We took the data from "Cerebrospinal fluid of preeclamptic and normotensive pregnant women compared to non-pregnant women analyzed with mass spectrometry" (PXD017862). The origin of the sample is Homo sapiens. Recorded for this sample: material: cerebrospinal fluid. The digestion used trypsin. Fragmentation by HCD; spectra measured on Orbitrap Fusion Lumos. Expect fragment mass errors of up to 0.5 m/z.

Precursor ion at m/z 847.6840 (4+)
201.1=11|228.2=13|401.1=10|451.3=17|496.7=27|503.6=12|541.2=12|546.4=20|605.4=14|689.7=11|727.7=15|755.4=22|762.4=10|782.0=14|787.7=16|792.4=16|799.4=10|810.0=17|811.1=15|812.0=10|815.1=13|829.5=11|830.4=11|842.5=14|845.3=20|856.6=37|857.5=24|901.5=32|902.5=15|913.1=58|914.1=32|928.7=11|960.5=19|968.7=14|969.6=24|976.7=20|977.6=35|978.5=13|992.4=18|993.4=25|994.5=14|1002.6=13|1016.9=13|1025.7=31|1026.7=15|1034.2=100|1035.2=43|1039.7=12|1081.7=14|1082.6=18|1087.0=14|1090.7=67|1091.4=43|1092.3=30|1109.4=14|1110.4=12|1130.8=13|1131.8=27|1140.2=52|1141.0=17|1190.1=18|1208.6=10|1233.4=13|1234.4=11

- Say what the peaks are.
  a2 (201.1), y8(2+) (451.3), y4 (503.6), y19(3+) (727.7), b7-18 (792.4), y15(2+) (856.6), y8 (901.5), y8+i (902.5), y16(2+) (913.1), b9-18 (992.4), y9 (1002.6), y18(2+) (1034.2), y19(2+) (1090.7), b10-18 (1091.4), b10-18+i (1092.3), b10 (1109.4), b10+i (1110.4), y10 (1130.8), y20(2+) (1140.2), y21(2+) (1190.1), b11 (1208.6), y22(2+) (1233.4)

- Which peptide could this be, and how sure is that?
  MPCAEDYLSVVLNQLCVLHEKTPVSDRVTK (near certain)